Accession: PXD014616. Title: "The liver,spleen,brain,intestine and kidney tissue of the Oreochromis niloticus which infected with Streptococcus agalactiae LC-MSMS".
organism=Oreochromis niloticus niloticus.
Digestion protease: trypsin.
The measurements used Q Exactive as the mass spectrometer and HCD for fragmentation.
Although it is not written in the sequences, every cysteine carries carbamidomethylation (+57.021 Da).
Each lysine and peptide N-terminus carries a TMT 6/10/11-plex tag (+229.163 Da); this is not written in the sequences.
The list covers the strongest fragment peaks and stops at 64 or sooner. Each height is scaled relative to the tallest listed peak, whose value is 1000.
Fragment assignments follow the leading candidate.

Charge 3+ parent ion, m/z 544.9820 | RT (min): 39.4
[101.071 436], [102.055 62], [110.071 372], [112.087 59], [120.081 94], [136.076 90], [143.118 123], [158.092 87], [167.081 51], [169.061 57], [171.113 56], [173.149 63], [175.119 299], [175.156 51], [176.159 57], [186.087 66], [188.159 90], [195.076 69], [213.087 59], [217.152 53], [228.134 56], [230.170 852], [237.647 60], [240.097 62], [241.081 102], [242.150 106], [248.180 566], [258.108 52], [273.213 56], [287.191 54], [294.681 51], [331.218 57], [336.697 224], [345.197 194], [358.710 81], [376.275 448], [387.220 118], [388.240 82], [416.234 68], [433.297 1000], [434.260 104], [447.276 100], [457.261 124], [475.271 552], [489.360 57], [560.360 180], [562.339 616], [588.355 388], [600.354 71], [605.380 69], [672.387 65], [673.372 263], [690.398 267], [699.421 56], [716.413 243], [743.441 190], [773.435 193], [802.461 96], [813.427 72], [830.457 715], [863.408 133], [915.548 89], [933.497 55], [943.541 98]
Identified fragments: y1 +K (376.275), y2 +G (433.297), y2++ (217.152), y3 +E (562.339), y4 +Q (690.398), b1 +T (331.218), b2 +G (388.240), b3 +S (475.271), b4 +I (588.355), b5 +Q (716.413), b6 +G (773.435), b7 +G (830.457), b8 +L (943.541), y4-H2O (672.387), y4-NH3 (673.372), y4-H2O++ (336.697), b3-H2O (457.261), b7-NH3 (813.427), a3 (447.276), a4 (560.360), a7 (802.461), a8 (915.548), int. GL-CO (143.118), int. QG-CO (158.092), int. GL (171.113), int. QG (186.087), int. GGL (228.134), int. QE-H2O (240.097), int. IQ (242.150), int. QE (258.108), imm. Q (101.071), imm. E (102.055), tag ion (230.170)
Sequences that fit:
1) TGSIQGGLQEGK 99%
Modified residues: only the fixed ones; Formula: C64[13C]8H123N17[15N]2O23; Intensity explained: 69%; From protein: Galectin (lgals9l3, I3KBZ5); Residues: 17-28; Order not shown by the fragments: none